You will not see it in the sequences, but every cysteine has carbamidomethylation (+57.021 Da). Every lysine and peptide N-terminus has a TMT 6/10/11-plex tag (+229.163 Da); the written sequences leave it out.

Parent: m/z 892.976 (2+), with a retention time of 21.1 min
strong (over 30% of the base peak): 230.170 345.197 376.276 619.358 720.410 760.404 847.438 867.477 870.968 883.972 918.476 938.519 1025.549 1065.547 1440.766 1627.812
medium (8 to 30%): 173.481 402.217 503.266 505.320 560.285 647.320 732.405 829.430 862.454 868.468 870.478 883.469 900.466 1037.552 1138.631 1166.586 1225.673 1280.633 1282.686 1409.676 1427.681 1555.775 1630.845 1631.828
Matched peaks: 376.276 is y1, 505.320 is y2, 619.358 is y3, 720.410 is y4, 867.477 is y5, 938.519 is y6, 1025.549 is y7, 1138.631 is y8, 1225.673 is y9, 1282.686 is y10, 1440.766 is y12, 345.197 is b1, 402.217 is b2, 503.266 is b3, 560.285 is b4, 647.320 is b5, 760.404 is b6, 847.438 is b7, 918.476 is b8, 1065.547 is b9, 1166.586 is b10, 1280.633 is b11, 1409.676 is b12, 829.430 is b7-H2O, 900.466 is b8-H2O, 732.405 is a6, 1037.552 is a9, 883.972 is precursor-H2O++, 230.170 is intact tag
Sequence: DGTGSLSAFTNEK (99%)
Molecular formula: C71[13C]8H127N17[15N]2O27 | Theoretical neutral mass: 1783.9358 Da | Backbone bonds with an ion: 12 of 12 | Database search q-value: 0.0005 | Protein: Aminomethyltransferase (CHLRE_03g193750v5, A0A2K3DYI9) | Residues: 120-132 | Neutral mass: 1783.937 Da

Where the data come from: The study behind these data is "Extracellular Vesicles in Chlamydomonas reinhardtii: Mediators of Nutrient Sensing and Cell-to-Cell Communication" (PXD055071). This one is from Chlamydomonas reinhardtii. The study examines extracellular vesicles released by the green microalga Chlamydomonas reinhardtii at different growth stages and under nitrogen depletion. EV proteomes were compared across logarithmic growth, nitrogen depletion and plateau (stationary) stage cultures, each in triplicate. Experimental condition: material: extracellular vesicles from culture medium. Protein cleavage by trypsin. Instrument: Orbitrap Fusion; fragmentation: HCD.